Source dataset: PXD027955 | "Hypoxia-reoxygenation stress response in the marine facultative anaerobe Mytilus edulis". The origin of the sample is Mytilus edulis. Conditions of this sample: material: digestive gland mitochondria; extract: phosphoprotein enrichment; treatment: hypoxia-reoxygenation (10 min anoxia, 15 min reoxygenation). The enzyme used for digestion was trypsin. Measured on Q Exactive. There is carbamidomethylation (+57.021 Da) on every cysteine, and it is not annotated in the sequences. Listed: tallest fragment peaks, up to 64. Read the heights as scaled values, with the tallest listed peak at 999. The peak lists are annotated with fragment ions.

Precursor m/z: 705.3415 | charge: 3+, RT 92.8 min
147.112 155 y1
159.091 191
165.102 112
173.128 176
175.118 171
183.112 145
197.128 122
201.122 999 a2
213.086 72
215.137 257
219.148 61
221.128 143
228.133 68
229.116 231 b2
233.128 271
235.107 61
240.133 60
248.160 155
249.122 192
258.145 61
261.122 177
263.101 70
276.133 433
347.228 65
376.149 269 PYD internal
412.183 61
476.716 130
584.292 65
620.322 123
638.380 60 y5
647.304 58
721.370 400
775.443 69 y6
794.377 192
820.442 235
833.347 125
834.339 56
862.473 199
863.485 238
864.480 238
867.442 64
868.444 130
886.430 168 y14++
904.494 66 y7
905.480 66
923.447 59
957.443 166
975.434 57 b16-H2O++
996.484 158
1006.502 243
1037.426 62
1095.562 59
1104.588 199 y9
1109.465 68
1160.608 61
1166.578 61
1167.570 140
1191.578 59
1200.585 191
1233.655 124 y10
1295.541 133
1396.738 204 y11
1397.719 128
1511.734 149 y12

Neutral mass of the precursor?
2113.003 Da, calculated as (m/z − 1.00728) × 3.

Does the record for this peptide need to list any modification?
The answer is no.

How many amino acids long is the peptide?
The peptide has 17 residues.

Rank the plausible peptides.
* DLNPYDYESIEHYSLKK (99%)